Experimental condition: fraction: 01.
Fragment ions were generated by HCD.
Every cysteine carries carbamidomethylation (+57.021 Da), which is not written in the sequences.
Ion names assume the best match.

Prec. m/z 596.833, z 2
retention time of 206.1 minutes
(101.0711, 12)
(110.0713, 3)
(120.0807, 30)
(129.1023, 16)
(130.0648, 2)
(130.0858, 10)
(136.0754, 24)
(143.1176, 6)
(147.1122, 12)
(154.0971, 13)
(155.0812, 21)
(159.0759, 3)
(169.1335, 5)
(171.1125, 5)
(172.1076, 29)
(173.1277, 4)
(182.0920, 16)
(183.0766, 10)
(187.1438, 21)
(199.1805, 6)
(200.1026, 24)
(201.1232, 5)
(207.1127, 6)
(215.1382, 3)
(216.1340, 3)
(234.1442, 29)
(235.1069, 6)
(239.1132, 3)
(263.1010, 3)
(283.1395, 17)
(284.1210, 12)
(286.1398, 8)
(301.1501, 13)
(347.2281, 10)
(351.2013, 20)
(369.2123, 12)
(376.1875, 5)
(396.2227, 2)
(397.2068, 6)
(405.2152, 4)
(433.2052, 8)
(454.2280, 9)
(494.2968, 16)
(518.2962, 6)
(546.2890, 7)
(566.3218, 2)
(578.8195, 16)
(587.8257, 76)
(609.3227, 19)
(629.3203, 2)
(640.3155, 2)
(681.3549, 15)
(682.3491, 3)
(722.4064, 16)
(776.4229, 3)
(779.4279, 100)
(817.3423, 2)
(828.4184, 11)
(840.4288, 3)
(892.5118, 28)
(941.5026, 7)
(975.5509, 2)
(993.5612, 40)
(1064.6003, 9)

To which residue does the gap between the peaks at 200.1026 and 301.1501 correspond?
The gap comes to 101.0475. The residue that fits is threonine (T), residue mass 101.0477.

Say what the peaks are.
101.0711 is a1+, 120.0807 is imm F, 129.1023 is y1-H2O+, 130.0858 is y1-NH3+, 143.1176 is int(IG-CO), 147.1122 is y1+, 171.1125 is int(IG), 172.1076 is a2+, 173.1277 is int(LS-CO), 182.0920 is b2-H2O+, 183.0766 is b2-NH3+, 187.1438 is int(TI-CO), 200.1026 is b2+, 201.1232 is int(LS), 215.1382 is int(TI), 216.1340 is y2-H2O+, 234.1442 is y2+, 235.1069 is int(DF-CO), 263.1010 is int(DF), 283.1395 is b3-H2O+, 284.1210 is b3-NH3+, 286.1398 is int(GID), 301.1501 is b3+, 347.2281 is y3+, 376.1875 is int(IDF), 396.2227 is b4-H2O+, 397.2068 is b4-NH3+, 433.2052 is int(GIDF), 454.2280 is b5-NH3+, 494.2968 is y4+, 587.8257 is precursor-H2O++, 609.3227 is y5+, 681.3549 is b7-H2O+, 722.4064 is y6+, 779.4279 is y7+, 828.4184 is b8-H2O+, 892.5118 is y8+, 941.5026 is b9-H2O+, 975.5509 is y9-H2O+, 993.5612 is y9+, 1064.6003 is y10+

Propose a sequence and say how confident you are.
1. QATIGIDFLSK, secure

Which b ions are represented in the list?
b2 and b3.

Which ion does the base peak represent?
The peak at m/z 779.4279 comes from y7+, that is, the last 7 residues (GIDFLSK), charge 1+.